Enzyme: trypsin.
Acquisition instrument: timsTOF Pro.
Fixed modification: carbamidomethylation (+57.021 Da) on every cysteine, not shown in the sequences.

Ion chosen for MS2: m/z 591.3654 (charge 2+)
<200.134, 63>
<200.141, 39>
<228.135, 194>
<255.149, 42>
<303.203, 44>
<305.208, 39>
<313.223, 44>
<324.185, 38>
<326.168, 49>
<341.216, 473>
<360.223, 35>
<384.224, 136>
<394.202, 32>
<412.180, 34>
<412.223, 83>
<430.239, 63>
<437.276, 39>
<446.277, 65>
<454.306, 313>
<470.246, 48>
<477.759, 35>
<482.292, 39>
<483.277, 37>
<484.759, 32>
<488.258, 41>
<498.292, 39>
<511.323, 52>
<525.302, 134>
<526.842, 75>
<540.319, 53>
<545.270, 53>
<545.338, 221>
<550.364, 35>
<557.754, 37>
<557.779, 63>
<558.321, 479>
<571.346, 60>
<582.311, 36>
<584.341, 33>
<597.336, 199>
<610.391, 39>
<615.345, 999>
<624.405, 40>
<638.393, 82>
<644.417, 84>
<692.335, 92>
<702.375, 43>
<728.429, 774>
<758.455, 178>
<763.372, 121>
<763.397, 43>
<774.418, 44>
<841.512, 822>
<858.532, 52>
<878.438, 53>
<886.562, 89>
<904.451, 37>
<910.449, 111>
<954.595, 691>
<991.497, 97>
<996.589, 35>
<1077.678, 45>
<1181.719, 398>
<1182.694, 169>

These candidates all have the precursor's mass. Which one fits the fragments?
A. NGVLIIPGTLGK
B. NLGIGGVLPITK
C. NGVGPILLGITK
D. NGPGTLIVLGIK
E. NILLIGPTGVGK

Option E.

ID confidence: very strong, 99%
Identified fragments:
200.14	a2
228.14	b2
303.20	y3
313.22	a3
341.22	b3
360.22	y4
437.28	b4-NH3
454.31	b4
540.32	y6-H2O
550.36	b5-NH3
558.32	y6
597.34	y7-H2O
615.35	y7
624.41	b6
728.43	y8
841.51	y9
954.60	y10
1181.72	p